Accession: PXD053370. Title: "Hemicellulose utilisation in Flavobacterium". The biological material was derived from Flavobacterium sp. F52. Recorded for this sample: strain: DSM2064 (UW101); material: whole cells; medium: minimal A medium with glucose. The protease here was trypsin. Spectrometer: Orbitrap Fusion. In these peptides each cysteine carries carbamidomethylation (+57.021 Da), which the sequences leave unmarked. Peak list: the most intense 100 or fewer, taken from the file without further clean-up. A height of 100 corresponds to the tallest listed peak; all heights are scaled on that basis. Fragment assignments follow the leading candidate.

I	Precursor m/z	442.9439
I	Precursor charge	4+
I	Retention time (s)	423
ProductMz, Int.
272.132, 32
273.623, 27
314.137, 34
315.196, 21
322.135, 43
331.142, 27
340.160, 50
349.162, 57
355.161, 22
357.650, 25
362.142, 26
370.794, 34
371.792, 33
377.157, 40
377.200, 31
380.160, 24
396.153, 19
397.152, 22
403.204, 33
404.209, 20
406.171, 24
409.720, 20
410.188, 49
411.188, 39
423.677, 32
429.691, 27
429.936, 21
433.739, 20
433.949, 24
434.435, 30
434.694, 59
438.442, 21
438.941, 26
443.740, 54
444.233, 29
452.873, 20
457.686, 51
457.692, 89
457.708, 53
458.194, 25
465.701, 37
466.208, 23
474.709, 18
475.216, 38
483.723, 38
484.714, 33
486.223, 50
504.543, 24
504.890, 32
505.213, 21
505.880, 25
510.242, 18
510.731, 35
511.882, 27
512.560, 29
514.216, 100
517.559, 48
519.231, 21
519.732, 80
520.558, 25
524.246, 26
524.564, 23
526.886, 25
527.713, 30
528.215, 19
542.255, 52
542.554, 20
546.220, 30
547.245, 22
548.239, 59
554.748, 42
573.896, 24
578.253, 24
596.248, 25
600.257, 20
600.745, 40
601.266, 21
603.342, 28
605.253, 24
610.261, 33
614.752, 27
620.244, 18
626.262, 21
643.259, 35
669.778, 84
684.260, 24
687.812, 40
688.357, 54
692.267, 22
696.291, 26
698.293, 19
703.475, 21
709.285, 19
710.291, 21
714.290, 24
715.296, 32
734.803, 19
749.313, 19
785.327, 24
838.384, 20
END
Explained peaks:
322.135,b6-H2O++
331.142,b6++
340.160,y5++
357.650,b7-H2O++
377.157,b4-H2O
396.153,HEE internal
410.188,y7-H2O++
438.442,p-H2O++++
457.692,b9-H2O++
458.194,b9-H2O++ isotope
474.709,y8-H2O++
483.723,y8++
510.731,y9-NH3++
514.216,b5-H2O
519.231,y9++
524.246,y4-H2O
542.255,y4
547.245,y15+++
554.748,y10++
605.253,b12-H2O++
610.261,y11-H2O++
643.259,b6-H2O
669.778,b13-H2O++
687.812,y12++
714.290,b7-H2O
749.313,y6-NH3
785.327,b8-H2O
Proposed sequence: EAGHHEAAEASHEEHK [0.90]
Mods: none
Chemical formula: C72H105N25O28
Precursor error: -5.4 ppm
Explained intensity: 32%
Precursor neutral mass: 1767.746 Da
Residues the ladder does not order: A2-H4, H5-E6, E9-S11, E13-K16